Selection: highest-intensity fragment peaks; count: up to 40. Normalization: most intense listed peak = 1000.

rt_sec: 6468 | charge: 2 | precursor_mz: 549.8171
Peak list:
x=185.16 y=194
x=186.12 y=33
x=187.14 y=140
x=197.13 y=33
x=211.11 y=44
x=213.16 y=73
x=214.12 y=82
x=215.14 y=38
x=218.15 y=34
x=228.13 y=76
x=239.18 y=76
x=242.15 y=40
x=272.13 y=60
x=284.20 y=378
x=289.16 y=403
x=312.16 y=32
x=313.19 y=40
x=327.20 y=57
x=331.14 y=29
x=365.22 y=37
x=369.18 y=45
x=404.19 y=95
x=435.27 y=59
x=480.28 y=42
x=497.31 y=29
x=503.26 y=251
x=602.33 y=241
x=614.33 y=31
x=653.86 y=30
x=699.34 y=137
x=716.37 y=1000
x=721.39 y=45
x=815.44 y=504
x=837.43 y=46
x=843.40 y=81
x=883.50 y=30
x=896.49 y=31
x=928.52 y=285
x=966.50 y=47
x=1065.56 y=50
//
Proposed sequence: GILVNVVDNR 99%
Modified residues: none | Elemental formula: C47H83N15O15 | Calculated mass: 1097.6193 Da | Intensity explained: 78% | Bond coverage: 7 of 9 | Protein's organism: Chlorobaculum tepidum | Measured neutral mass: 1097.620 Da | Stretches of unproven order: G1-I2, N9-R10
Assignments:
m/z 716.37: y6
m/z 815.44: y7
m/z 289.16: y2
m/z 284.20: b3
m/z 928.52: y8
m/z 503.26: y4
m/z 602.33: y5
m/z 185.16: int(LV-CO)
m/z 699.34: y6-NH3
m/z 404.19: y3
m/z 214.12: int(VN)
m/z 213.16: int(LV)
m/z 272.13: y2-NH3
m/z 327.20: int(LVN)
m/z 480.28: b5-NH3
m/z 313.19: int(VNV)
m/z 186.12: int(VN-CO)
m/z 497.31: b5

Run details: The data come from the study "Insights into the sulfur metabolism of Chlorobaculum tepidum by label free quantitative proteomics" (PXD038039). Sampled organism(s): Chlorobaculum tepidum TLS. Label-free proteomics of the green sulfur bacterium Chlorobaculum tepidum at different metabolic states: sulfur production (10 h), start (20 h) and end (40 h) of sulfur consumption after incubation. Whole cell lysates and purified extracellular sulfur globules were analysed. Proteolysis was carried out with trypsin. The technique used to fragment the peptides was HCD.